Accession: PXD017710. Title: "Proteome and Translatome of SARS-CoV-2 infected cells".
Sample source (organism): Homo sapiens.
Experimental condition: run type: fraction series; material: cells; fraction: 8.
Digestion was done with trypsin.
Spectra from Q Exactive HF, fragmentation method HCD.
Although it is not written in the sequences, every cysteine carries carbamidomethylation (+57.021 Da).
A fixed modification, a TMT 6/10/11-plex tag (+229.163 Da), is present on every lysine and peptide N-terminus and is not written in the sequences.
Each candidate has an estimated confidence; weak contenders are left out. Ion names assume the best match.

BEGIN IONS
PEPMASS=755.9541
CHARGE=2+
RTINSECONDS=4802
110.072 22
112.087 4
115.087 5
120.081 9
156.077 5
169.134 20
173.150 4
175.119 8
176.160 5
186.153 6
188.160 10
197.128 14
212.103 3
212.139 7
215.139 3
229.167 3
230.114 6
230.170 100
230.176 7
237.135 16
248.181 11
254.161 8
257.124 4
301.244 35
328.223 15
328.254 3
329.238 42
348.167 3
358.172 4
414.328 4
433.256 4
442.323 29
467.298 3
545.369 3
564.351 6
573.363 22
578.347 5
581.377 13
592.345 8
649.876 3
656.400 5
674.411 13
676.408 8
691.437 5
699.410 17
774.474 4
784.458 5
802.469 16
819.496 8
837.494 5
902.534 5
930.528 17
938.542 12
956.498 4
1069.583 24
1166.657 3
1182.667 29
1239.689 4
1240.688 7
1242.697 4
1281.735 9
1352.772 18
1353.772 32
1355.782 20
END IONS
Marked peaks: 328.223 y3 +PVL | 581.377 y5 +PR | 837.494 y7 +QQ | 938.542 y8 +T | 1069.583 y9 +M | 1182.667 y10 +L | 329.238 b1 +V | 442.323 b2 +L | 573.363 b3 +M | 674.411 b4 +T | 802.469 b5 +Q | 930.528 b6 +Q | 592.345 b8²⁺ +PR | 467.298 y4-NH3 | 564.351 y5-NH3 | 656.400 b4-H2O | 784.458 b5-H2O | 1166.657 b8-NH3 | 301.244 a1 | 414.328 a2 | 545.369 a3 | 774.474 a5 | 902.534 a6 | 169.134 int(PV-CO) | 197.128 int(PV) | 212.103 int(TQ-H2O) | 230.114 int(TQ) | 254.161 int(PR) | 257.124 int(QQ) | 358.172 int(TQQ) | 112.087 Imm-R-NH3 | 230.170 intact tag
Call: VLMTQQPRPVL
Estimated confidence: near certain, 99%
Error: +2.1 ppm | Bonds covered: 7 of 10 | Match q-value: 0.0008 | Protein: H/ACA ribonucleoprotein complex subunit 3 (NOP10, Q9NPE3) | Residues: 54-64 | Taxon: Homo sapiens | Neutral mass: 1509.894 Da | Order taken from the database: P7-R8, P9-L11